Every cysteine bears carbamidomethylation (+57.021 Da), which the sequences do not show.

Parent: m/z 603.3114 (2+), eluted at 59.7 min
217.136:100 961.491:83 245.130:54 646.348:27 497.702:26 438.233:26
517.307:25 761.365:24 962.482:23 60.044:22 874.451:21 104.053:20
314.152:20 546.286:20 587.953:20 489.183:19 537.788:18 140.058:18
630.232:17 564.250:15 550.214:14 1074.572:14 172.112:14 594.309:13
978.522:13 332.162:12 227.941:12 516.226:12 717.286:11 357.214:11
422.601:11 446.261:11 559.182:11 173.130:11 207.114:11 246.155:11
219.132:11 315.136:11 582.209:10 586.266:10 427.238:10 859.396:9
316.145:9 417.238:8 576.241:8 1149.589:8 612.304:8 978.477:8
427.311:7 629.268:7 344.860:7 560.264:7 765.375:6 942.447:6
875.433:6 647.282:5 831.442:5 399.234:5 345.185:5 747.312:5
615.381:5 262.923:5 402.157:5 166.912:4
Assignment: MISLDEAVTAR, probability 99%
Theoretical neutral mass: 1204.6122 Da
Bonds covered: 6 of 10
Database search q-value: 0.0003
Protein: RNA-associated protein (HFX_1422, I3R4H2)
Position in protein: 1-11
Protein's organism: Haloferax mediterranei
Observed mass: 1204.608 Da
Order not fixed by the main ion series: L4-D5, A7-T9, A10-R11
Peak assignments: 60.044 = imm S | 104.053 = imm M | 217.136 = a2 | 245.130 = b2 | 246.155 = y2 | 314.152 = b3-H2O | 332.162 = b3 | 427.238 = b4-H2O | 517.307 = y5 | 537.788 = y10 2+ | 560.264 = b5 | 594.309 = parent-H2O 2+ | 646.348 = y6 | 874.451 = y8 | 942.447 = b9-H2O | 961.491 = y9 | 1074.572 = y10

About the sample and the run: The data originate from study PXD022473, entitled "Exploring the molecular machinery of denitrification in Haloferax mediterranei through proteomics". The sample derives from Haloferax mediterranei ATCC 33500. Conditions of this sample: strain: R-4 (ATCC 33500); material: membrane fraction (detergent micelles); genotype: wild type; treatment: anaerobic with 50 mM nitrate (denitrifying); time: 6 days anaerobic incubation; medium: 20% salt water with 0.5% yeast extract; extract: Triton X-100 solubilised membrane proteins; method: reversed-phase peptide LC, positive ESI QTOF, Auto MS/MS. Proteins were subjected to digestion with trypsin. Peptides were fragmented with CID.